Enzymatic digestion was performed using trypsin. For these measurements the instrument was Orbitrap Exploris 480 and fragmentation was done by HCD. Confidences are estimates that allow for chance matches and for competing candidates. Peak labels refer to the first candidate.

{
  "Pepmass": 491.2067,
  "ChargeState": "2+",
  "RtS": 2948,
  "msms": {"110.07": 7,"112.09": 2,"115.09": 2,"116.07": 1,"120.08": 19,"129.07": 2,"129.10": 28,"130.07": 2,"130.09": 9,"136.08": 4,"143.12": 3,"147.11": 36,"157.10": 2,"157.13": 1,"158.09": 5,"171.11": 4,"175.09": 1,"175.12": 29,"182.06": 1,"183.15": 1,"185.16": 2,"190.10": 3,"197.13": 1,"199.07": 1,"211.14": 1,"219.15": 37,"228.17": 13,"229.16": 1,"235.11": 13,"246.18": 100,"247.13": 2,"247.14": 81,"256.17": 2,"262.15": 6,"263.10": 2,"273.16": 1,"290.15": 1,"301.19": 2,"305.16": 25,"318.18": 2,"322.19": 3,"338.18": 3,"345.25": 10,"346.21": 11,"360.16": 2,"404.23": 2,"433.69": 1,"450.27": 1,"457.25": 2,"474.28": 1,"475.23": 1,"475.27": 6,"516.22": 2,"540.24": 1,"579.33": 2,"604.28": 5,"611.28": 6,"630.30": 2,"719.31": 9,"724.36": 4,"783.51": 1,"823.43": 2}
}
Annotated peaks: 175.12 y1 +R, 338.18 y2 +Y, 604.28 y4 +EH, 719.31 y5 +D, 360.16 y5^2, 433.69 y6^2 +F, 263.10 b2 +DF, 158.09 y1-NH3, 235.11 a2, 110.07 imm. H, 112.09 imm. R-NH3, 120.08 imm. F, 136.08 imm. Y
Candidate: DFDEHYR, good
Molecular formula: C43H56N12O15
Theoretical neutral mass: 980.3988 Da
Cleavages seen: 5 of 6
Precursor neutral mass: 980.399 Da
Termini: one end was not made by the enzyme
Residues whose order the peaks leave open: E4-H5